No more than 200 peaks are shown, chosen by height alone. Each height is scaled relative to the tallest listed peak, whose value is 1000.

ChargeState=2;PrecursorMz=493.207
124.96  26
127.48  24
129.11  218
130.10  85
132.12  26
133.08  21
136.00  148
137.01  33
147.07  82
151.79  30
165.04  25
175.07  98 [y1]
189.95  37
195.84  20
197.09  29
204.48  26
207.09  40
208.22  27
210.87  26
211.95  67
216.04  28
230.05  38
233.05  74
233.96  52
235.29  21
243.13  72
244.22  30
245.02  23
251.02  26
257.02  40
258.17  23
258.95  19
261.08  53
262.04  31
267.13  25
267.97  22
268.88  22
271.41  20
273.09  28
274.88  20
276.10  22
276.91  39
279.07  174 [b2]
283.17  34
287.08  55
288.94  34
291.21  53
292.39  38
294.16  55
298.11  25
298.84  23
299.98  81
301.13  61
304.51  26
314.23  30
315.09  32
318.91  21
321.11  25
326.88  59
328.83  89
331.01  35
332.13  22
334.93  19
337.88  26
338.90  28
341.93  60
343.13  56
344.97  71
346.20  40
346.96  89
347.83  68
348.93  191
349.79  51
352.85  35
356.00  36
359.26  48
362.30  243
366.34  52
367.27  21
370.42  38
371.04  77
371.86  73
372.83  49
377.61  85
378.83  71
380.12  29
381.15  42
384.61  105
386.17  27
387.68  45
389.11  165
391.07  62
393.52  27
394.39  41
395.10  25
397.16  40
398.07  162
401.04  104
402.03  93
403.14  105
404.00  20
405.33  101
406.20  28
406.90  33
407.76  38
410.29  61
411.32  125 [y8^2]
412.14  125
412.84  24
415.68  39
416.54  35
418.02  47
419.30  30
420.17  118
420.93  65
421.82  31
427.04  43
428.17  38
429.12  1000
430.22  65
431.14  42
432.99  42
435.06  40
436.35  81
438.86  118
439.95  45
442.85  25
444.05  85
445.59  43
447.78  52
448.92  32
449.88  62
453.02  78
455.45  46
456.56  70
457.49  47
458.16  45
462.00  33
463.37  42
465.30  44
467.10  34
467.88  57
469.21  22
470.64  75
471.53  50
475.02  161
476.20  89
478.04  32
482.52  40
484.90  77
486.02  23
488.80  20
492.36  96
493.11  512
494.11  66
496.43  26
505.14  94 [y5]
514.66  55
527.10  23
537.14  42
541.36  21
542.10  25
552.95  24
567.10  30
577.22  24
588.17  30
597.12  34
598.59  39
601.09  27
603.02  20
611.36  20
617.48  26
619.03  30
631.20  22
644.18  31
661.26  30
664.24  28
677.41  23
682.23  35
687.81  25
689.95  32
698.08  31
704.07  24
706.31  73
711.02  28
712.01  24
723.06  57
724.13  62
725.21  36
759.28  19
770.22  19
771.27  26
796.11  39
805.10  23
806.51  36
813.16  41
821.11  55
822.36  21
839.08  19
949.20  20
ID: YDSNSGGER selected as M+1, very weak; or QM(ox)PGLT(ph)DK, very weak; or QPM(ox)GLT(ph)DK, very weak
Observed mass: 984.399 Da (M+1 peak)

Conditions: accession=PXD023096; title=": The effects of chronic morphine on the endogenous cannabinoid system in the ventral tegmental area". Origin (species): Rattus norvegicus. Recorded for this sample: strain: Sprague Dawley; material: ventral tegmental area tissue; extract: RIPA lysate, SDS-PAGE in-gel trypsin digest. MS used: Orbitrap Fusion Lumos. Expect fragment mass errors of up to 0.5 m/z.